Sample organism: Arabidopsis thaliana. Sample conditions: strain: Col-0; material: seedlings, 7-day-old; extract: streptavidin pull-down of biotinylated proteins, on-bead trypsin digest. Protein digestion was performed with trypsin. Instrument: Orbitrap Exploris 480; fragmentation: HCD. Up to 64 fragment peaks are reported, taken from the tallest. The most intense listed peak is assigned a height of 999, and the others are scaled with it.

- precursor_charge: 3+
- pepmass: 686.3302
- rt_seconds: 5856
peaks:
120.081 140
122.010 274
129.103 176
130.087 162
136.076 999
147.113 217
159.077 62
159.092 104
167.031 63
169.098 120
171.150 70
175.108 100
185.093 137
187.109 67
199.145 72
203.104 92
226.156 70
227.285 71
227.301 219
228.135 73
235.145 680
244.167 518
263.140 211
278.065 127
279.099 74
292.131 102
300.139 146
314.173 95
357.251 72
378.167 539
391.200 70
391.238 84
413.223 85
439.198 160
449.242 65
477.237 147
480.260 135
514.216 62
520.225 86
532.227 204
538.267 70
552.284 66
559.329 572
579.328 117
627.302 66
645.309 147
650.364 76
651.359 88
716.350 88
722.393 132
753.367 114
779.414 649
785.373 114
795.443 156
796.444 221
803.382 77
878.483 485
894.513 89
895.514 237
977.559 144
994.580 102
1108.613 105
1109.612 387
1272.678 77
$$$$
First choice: TTEEAIASC[+45.9877]QVVGYPAMIK, probability 99%
Molecular formula: C88H145N21O29S3
Theoretical neutral mass: 2055.9679 Da
Bond coverage: 12 of 18
Specificity: one end was not made by the enzyme
Residues whose order the peaks leave open: E3-A5, C9-Q10, P15-A16, M17-I18
Annotated peaks: y1-H2O (129.103), y1-NH3 (130.087), Y immonium (136.076), y1 (147.113), internal AS (159.077), internal PA (169.098), internal VV-CO (171.150), a2 (175.108), b2-H2O (185.093), internal VV (199.145), b2 (203.104), internal QV (228.135), internal C[+45.9877]Q (278.065), internal PAM (300.139), internal EAI (314.173), y3 (391.238), internal PAMI (413.223), b5-H2O (514.216), b5 (532.227), y5 (559.329), b6-H2O (627.302), b6 (645.309), b7 (716.350), y6 (722.393), y7 (779.414), b8-H2O (785.373), b8 (803.382), y8 (878.483), y9 (977.559)